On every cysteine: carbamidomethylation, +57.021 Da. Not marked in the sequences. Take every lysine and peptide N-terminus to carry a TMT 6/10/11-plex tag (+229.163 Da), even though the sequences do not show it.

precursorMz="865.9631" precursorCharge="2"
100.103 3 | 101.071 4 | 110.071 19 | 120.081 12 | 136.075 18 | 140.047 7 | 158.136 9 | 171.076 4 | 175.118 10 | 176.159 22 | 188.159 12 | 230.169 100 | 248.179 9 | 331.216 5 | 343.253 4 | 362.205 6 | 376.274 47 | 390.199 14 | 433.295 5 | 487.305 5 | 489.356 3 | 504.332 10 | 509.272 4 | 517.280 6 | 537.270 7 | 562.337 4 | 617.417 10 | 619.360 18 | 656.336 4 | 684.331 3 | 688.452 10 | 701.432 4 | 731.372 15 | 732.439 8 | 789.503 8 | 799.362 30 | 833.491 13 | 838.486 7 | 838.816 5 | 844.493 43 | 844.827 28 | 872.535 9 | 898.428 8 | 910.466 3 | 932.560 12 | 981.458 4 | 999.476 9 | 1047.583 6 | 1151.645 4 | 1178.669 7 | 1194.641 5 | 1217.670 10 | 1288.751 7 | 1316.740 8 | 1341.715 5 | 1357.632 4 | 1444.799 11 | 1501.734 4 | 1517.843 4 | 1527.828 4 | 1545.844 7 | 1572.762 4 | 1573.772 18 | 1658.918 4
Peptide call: CFFDVTIGGEK (confidence 99%)
Precursor error: +0.1 ppm
Bond coverage: 9 of 10
Protein match: Peptidyl-prolyl cis-trans isomerase D (NEMVEDRAFT_v1g103092, A7S3C4)
Organism: Nematostella vectensis
Matched peaks: 376.27 (y_1 +K), 562.34 (y_3 +GE), 619.36 (y_4 +G), 732.44 (y_5 +I), 833.49 (y_6 +T), 932.56 (y_7 +V), 1047.58 (y_8 +D), 1194.64 (y_9 +F), 1341.72 (y_10 +F), 390.20 (b_1 +C), 537.27 (b_2 +F), 684.33 (b_3 +F), 799.36 (b_4 +D), 898.43 (b_5 +V), 999.48 (b_6 +T), 487.31 (y_2-H2O), 981.46 (b_6-H2O), 362.21 (a_1), 509.27 (a_2), 656.34 (a_3), 120.08 (Imm-F), 230.17 (whole tag)

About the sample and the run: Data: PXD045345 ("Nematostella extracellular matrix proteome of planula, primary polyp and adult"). Sampled organism(s): Nematostella vectensis. The sample: material: decellularized mesoglea (extracellular matrix). Enzymatic digestion was performed using trypsin. Spectra from Q Exactive.